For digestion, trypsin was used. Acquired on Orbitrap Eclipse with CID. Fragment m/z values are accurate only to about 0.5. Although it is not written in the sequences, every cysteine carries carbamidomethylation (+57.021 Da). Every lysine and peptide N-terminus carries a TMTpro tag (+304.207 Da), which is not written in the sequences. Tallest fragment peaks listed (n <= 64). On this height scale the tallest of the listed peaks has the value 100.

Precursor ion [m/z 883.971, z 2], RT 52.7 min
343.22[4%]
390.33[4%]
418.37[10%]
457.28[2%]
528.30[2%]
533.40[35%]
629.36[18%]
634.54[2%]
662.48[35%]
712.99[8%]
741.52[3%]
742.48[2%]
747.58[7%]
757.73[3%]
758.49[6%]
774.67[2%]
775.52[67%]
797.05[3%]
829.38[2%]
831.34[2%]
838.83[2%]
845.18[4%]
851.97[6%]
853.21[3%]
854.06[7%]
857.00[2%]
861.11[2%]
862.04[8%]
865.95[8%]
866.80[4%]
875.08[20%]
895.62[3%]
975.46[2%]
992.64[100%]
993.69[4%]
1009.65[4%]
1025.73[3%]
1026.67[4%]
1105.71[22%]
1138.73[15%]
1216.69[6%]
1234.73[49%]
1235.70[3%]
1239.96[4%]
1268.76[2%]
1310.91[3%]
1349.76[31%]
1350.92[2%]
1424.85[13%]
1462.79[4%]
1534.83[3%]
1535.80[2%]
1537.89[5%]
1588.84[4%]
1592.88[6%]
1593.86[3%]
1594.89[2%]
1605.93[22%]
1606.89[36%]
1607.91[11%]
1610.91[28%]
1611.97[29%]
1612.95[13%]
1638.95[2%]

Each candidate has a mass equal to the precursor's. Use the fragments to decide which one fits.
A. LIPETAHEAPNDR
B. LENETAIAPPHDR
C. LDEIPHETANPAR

C: LDEIPHETANPAR. Matching the b and y ions to the spectrum gives 7 for A, 4 for B and 22 for C.

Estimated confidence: secure, 99%
Fragment ions: y9 at 992.64 | b4 at 775.52 | y11 at 1234.73 | b2 at 533.40 | b3 at 662.48 | y12 at 1349.76 | y10 at 1105.71 | p-H2O++ at 875.08 | y6 at 629.36 | b7 at 1138.73 | b10 at 1424.85 | b1 at 418.37 | b10++ at 712.99 | a4 at 747.58 | y7 at 758.49 | y11-H2O at 1216.69 | b12 at 1592.88 | b6 at 1009.65 | a1 at 390.33 | y3 at 343.22 | y9 M+1 at 993.69 | b12++ at 797.05 | b9 at 1310.91 | y11 M+1 at 1235.70 | y8 at 895.62 | y7-NH3 at 741.52 | b12 M+1 at 1593.86 | a3 at 634.54 | y5 at 528.30 | y12 M+1 at 1350.92 | y4 at 457.28